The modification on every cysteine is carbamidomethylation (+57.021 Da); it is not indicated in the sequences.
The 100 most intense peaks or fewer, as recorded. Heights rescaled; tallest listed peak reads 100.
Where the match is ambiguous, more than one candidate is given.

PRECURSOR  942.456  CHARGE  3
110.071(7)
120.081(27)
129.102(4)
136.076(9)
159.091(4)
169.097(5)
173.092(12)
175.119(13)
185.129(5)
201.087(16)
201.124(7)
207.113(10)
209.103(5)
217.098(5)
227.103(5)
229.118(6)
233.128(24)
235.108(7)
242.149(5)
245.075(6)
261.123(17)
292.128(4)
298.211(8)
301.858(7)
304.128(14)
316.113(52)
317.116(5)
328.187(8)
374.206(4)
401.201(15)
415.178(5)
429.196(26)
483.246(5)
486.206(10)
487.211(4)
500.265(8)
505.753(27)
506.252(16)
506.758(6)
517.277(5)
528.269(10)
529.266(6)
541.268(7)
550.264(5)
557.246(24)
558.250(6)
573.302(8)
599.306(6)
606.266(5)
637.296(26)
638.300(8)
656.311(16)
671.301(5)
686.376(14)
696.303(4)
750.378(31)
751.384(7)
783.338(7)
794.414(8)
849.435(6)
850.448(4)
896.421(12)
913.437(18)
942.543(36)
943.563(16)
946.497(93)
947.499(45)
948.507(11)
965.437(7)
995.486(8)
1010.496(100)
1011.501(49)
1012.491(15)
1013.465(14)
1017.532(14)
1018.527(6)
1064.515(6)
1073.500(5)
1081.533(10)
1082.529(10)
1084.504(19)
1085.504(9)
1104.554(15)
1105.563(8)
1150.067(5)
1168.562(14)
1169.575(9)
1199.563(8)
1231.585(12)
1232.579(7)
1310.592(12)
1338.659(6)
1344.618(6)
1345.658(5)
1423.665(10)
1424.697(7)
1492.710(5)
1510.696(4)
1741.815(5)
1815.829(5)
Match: AEDLVANYHAPEISFSAPYLSEM(ox)VR
Estimated probability: 99%
Modifications: oxidation on M23; Formula: C126H189N31O41S; Intensity explained: 73%; Bond coverage: 18 of 24; Measured neutral mass: 2824.346 Da; Order not fixed by the main ion series: A1-E2, N7-H9, P11-E12, E22-V24
Fragment assignments: 175.119 y1, 550.264 y4, 637.296 y5, 750.378 y6, 913.437 y7, 1010.496 y8, 505.753 y8²⁺, 1081.533 y9, 541.268 y9²⁺, 1168.562 y10, 1741.815 y15, 201.087 b2, 316.113 b3, 429.196 b4, 528.269 b5, 599.306 b6, 1013.465 b9, 1084.504 b10, 1310.592 b12, 1423.665 b13, 1510.696 b14, 1815.829 b17, 896.421 y7-NH3, 946.497 y8-CH4SO, 1017.532 y9-CH4SO, 1064.515 y9-NH3, 1338.659 y12-CH4SO, 1492.710 b14-H2O, 173.092 a2, 401.201 a4, 169.097 int(AP), 201.124 int(IS), 207.113 int(SF-CO), 209.103 int(HA), 217.098 int(SF-H2O), 227.103 int(PE), 229.118 int(DL), 233.128 int(PY-CO), 235.108 int(SF), 245.075 int(ED), 261.123 int(PY), 328.187 int(DLV), 374.206 int(PYL), 486.206 int(ANYH), 110.071 imm H, 120.081 imm F, 136.076 imm Y, 317.116 b3 isotope, 487.211 int(ANYH) isotope, 506.252 y8²⁺ isotope, 506.758 y8²⁺ 2nd isotope, 638.300 y5 isotope, 751.384 y6 isotope, 947.499 y8-CH4SO isotope, 948.507 y8-CH4SO 2nd isotope, 1011.501 y8 isotope, 1018.527 y9-CH4SO isotope, 1082.529 y9 isotope, 1085.504 b10 isotope, 1169.575 y10 isotope

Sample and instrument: Digest: trypsin. The mass spectrometer used was Q Exactive, with HCD as the fragmentation method.